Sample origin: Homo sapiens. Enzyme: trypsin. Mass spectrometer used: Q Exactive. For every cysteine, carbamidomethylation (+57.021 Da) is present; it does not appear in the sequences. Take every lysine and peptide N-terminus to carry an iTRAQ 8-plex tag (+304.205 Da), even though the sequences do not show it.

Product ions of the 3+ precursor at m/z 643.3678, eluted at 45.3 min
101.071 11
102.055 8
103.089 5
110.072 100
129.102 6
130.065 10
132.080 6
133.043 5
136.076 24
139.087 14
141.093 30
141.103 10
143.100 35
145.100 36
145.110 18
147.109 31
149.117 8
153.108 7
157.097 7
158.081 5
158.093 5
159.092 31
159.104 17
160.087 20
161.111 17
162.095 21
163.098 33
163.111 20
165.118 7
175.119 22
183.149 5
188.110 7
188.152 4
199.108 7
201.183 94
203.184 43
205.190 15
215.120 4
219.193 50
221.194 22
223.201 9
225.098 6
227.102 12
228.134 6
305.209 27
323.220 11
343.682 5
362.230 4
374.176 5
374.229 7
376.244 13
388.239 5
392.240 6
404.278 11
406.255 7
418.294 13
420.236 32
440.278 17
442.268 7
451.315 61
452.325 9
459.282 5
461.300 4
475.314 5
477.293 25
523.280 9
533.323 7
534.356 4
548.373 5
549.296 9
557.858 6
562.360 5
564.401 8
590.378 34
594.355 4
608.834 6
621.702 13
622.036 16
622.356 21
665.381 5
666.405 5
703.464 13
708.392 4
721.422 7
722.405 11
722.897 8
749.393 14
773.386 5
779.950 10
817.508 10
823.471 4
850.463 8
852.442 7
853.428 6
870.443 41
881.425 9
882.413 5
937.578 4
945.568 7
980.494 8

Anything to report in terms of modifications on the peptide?
No, none to report.

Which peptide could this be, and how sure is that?
TAILNQIPSHSSSIR 99%

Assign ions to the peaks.
101.071 (imm. Q), 110.072 (imm. H), 158.093 (y1-NH3), 175.119 (y1), 343.682 (y6++), 406.255 (b1), 459.282 (b2-H2O), 477.293 (b2), 549.296 (y5), 590.378 (b3), 703.464 (b4), 773.386 (y7), 817.508 (b5), 852.442 (y8-H2O), 853.428 (y8-NH3), 870.443 (y8), 945.568 (b6)

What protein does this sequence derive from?
Collagen alpha-1(XIV) chain (COL14A1, Q05707), residues 1636 to 1650.

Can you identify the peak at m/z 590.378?
m/z 590.378 is assigned as b3, that is, the first 3 residues (TAI), charge 1+.

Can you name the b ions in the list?
b1, b2, b3, b4, b5 and b6.

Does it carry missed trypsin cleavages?
Zero.